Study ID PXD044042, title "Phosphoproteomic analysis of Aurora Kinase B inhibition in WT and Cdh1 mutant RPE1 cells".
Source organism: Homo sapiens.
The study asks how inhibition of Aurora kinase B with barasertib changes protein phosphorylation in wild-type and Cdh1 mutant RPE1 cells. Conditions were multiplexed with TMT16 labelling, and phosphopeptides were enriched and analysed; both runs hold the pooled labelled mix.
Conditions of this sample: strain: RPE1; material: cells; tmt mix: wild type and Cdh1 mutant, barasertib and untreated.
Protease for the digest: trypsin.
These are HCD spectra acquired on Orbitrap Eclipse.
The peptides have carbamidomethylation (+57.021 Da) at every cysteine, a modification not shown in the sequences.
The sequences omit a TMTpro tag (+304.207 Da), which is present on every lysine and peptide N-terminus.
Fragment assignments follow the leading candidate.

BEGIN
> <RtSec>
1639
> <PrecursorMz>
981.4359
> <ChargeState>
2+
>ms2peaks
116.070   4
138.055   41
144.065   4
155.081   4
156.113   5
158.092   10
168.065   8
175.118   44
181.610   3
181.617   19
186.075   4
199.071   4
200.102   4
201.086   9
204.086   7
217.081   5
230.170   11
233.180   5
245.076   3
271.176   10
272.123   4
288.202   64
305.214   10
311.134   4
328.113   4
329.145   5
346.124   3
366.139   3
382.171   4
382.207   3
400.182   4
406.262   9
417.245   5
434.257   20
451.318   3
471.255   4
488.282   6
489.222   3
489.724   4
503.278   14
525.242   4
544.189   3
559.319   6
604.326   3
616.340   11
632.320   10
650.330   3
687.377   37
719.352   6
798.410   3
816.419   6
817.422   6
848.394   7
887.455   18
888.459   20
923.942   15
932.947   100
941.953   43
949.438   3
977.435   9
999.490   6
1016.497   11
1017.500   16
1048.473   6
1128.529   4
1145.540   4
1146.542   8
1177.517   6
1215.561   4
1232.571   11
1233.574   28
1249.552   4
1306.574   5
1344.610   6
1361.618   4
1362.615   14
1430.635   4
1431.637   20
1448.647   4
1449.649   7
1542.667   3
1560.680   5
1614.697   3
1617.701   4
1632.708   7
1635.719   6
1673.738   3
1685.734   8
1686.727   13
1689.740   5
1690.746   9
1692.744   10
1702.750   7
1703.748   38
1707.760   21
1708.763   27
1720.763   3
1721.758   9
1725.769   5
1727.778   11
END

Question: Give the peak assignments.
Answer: 175.12 is y1 +R; 288.20 is y2 +L; 417.25 is y3 +E; 488.28 is y4 +A; 559.32 is y5 +A; 616.34 is y6 +G; 687.38 is y7 +A; 816.42 is y8 +E; 887.46 is y9 +A; 1016.50 is y10 +E; 1145.54 is y11 +E; 1232.57 is y12 +S; 1361.62 is y13 +E; 434.26 is b1 +E; 158.09 is y1-NH3; 271.18 is y2-NH3; 471.26 is y4-NH3; 798.41 is y8-H2O; 1430.64 is y14-H3PO4; 503.28 is b2-H3PO4; 632.32 is b3-H3PO4; 719.35 is b4-H3PO4; 848.39 is b5-H3PO4; 977.44 is b6-H3PO4; 1048.47 is b7-H3PO4; 1177.52 is b8-H3PO4; 406.26 is a1; 200.10 is AGA internal; 272.12 is AEA internal; 328.11 is ESE-H2O internal; 329.15 is AEAG internal; 346.12 is ESE internal; 305.21 is whole tag; 817.42 is y8 13C; 888.46 is y9 13C

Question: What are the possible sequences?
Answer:
1) ES[Phospho]ESEEAEAGAAELR [probable, 95%]

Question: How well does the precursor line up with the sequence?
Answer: Calc. m/z 981.4367, error -0.8 ppm.

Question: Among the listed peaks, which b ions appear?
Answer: b1.

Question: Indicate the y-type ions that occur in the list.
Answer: y1, y2, y3, y4, y5, y6, y7, y8, y9, y10, y11, y12 and y13.

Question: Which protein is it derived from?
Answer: Zinc finger protein 579 (ZNF579, Q8NAF0), residues 193 to 207.